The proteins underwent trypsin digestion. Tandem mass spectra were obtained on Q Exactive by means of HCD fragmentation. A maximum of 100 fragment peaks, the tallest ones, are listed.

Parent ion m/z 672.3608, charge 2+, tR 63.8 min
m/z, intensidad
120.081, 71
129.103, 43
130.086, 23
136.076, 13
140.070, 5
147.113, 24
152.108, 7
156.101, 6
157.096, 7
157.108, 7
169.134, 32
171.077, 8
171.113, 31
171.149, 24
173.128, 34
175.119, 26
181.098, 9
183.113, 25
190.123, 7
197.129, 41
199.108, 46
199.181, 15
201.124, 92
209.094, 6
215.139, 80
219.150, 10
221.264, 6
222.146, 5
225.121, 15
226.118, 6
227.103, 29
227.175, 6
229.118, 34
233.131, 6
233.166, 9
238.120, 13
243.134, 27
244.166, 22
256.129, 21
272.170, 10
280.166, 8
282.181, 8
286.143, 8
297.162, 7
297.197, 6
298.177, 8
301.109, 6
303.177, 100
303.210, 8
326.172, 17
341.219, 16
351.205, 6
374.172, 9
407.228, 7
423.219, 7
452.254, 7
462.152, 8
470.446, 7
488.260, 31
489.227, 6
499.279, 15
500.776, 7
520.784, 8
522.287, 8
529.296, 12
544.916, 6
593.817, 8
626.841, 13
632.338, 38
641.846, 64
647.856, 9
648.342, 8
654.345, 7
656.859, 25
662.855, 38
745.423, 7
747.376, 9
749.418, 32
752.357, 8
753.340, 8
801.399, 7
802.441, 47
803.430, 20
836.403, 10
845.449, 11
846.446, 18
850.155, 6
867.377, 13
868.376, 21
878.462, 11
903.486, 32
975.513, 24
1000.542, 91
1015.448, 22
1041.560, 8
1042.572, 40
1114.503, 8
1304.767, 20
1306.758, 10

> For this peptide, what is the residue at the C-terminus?
R, arginine.

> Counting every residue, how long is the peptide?
12 residues.

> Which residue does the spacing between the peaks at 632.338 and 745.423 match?
Difference 113.085, in line with leucine or isoleucine (L/I) (residue mass 113.084).

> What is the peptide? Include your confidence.
ELTPTGITIDQR
Probability correct: 0.99
Also possible: none

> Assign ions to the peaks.
157.11 y1-H2O, 175.12 y1, 215.14 a2, 225.12 b2-H2O, 238.12 internal PTG-H2O, 243.13 b2, 256.13 internal PTG, 303.18 y2, 326.17 b3-H2O, 423.22 b4-H2O, 452.25 y8++, 500.78 y9++, 632.34 y5, 745.42 y6, 802.44 y7, 903.49 y8, 1000.54 y9